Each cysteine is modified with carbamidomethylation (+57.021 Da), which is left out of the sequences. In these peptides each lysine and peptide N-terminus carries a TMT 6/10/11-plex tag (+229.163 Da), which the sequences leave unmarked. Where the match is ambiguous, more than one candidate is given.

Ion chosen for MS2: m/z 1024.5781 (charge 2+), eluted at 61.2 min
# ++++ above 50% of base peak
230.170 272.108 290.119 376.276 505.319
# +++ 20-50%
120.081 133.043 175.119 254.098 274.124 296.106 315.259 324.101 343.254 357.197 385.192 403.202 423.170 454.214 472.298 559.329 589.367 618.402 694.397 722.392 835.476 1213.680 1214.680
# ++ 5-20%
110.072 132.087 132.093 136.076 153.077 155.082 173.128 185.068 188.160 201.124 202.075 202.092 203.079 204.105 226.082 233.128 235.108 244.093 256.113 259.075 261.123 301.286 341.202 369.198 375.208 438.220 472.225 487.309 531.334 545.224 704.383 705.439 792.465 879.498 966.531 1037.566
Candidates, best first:
1. LESYLPGILEDITSIR	confident
Molecular formula: C90[13C]4H155N20[15N]O29 | Theoretical neutral mass: 2047.1404 Da | Precursor mass error: +0.6 ppm | Share of listed intensity explained: 32% | Bond coverage: 7 of 15 | Observed mass: 2047.142 Da
Peaks accounted for: whole tag (230.17); y5 (589.37); b4 (722.39); b3 (559.33); b5 (835.48); b2 (472.30); b1 (343.25); y1 (175.12); y11 isotope (1214.68); a4 (694.40); y11 (1213.68); a1 (315.26); Imm-Y (136.08); a3 (531.33)

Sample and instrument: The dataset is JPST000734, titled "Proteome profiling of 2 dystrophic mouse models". Sample source (organism): Mus musculus. The sample: strain: C57BL/6 background; material: tibialis anterior muscle; health: mixed: healthy and Duchenne muscular dystrophy models; time: 80 weeks of age; multiplexed genotypes: wild type, mdx, mdx52 (3 mice each); fraction: IEF fraction 23. Proteolytic enzyme: trypsin. Acquired on Q Exactive with HCD.